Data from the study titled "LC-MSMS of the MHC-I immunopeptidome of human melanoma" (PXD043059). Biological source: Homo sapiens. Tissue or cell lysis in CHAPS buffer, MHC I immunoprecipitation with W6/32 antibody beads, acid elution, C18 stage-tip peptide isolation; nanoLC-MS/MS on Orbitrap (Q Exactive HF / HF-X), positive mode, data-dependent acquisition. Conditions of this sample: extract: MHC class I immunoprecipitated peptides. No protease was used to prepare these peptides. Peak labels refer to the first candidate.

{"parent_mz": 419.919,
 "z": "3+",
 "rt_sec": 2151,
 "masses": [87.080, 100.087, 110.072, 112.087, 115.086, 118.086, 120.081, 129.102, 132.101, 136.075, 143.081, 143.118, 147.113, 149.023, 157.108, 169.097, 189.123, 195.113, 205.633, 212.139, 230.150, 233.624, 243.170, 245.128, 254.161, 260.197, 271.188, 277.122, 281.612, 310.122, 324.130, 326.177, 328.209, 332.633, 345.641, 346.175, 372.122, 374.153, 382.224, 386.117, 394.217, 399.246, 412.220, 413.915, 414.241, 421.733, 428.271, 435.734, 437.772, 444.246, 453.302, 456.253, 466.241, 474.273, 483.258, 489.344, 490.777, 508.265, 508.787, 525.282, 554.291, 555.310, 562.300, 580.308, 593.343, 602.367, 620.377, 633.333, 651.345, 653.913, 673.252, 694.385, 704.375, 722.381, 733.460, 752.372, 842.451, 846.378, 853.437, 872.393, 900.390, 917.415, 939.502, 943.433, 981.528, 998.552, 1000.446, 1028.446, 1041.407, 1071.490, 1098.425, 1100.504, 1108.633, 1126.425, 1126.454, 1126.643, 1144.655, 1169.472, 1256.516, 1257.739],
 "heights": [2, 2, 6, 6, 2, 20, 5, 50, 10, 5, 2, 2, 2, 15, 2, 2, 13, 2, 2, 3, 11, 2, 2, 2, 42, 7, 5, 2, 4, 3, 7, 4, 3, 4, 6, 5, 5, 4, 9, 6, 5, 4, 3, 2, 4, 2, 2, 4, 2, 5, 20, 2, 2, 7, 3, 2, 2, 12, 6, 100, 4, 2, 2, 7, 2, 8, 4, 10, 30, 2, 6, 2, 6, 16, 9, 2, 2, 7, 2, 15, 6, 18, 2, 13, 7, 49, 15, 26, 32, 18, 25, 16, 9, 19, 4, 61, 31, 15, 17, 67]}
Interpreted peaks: 132.101 -> y1 +L; 260.197 -> y2 +K; 489.344 -> y4 +TK; 733.460 -> y6 +PF; 254.161 -> b2 +RP; 205.633 -> b3++ +R; 525.282 -> b4 +D; 435.734 -> b7++ +PFT; 998.552 -> b8 +K; 1126.643 -> b9 +K; 243.170 -> y2-NH3; 508.265 -> b4-NH3; 752.372 -> b6-NH3; 853.437 -> b7-NH3; 981.528 -> b8-NH3; 490.777 -> b8-H2O++; 1108.633 -> b9-H2O; 555.310 -> b9-NH3++; 413.915 -> precursor-H2O+++; 414.241 -> precursor-NH3+++; 1257.739 -> precursor; 346.175 -> int. PFT; 466.241 -> int. PRDP; 474.273 -> int. PFTK; 602.367 -> int. PFTKK; 112.087 -> R-NH3 immonium; 120.081 -> F immonium
Rank 1: RPRDPFTKKL
Match confidence: 0.99
Next best: n/a
Modified residues: none; Explained intensity: 40%; Bond coverage: 7 of 9; Organism: Homo sapiens